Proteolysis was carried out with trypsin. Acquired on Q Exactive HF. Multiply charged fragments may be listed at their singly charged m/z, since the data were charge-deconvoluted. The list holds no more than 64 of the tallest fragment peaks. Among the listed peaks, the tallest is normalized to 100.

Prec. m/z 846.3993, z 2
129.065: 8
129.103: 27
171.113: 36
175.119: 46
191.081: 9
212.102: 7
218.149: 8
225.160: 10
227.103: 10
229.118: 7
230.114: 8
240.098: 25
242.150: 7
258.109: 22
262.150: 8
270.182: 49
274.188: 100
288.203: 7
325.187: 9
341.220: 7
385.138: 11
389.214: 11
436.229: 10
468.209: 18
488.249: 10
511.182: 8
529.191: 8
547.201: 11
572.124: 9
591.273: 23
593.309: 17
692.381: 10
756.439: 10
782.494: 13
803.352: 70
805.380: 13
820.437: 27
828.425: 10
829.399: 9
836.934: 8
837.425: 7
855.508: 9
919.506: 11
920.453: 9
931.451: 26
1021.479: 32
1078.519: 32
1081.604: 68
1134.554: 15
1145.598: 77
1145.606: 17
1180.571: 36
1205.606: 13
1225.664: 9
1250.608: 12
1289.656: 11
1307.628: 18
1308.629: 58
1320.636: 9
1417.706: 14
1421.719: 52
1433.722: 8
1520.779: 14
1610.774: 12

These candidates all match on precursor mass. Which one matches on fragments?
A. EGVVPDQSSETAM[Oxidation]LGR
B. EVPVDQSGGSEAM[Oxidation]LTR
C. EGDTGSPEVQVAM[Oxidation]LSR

Answer: C (EGDTGSPEVQVAM[Oxidation]LSR). b and y ions with a match: 1 for A, 2 for B and 9 for C.

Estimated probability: 99%
Fragment matches: 175.119 = y1; 262.150 = y2; 593.309 = y5; 692.381 = y6; 820.437 = y7; 919.506 = y8; 1145.598 = y10; 1289.656 = y12; 547.201 = b6; 756.439 = y7-CH4SO; 855.508 = y8-CH4SO; 1081.604 = y10-CH4SO; 1225.664 = y12-CH4SO; 385.138 = b4-H2O; 529.191 = b6-H2O